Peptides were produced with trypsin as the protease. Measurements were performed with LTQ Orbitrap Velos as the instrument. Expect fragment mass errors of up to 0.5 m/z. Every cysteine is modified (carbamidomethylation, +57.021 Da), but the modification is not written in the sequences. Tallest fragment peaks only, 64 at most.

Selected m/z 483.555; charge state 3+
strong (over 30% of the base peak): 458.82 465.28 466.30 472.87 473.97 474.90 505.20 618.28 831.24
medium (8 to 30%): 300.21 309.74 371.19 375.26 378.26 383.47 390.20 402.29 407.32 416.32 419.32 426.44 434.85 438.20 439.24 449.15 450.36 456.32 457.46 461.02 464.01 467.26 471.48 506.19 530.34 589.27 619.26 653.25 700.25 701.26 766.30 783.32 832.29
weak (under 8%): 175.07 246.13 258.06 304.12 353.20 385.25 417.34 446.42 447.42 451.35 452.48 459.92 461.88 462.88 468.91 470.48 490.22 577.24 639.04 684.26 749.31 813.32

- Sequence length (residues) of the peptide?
  Peptide length = 13 residues.

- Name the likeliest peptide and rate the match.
  FSHEAGAMLDNTR
Posterior probability: 0.99

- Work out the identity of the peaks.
  175.07 [y1] | 258.06 [y2-H2O] | 309.74 [y5(2+)] | 375.26 [y6(2+)] | 390.20 [y3] | 407.32 [b8-H2O(2+)] | 416.32 [b8(2+)] | 434.85 [y12(3+)] | 472.87 [b9(2+)] | 505.20 [y4] | 506.19 [y4 M+1] | 530.34 [b10(2+) or y10-H2O(2+)] | 618.28 [y5] | 619.26 [y5 M+1] | 700.25 [b7] | 701.26 [b7 M+1] | 749.31 [y6] | 813.32 [b8-H2O] | 831.24 [b8] | 832.29 [b8 M+1]

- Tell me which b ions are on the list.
  b7, b8 and b9.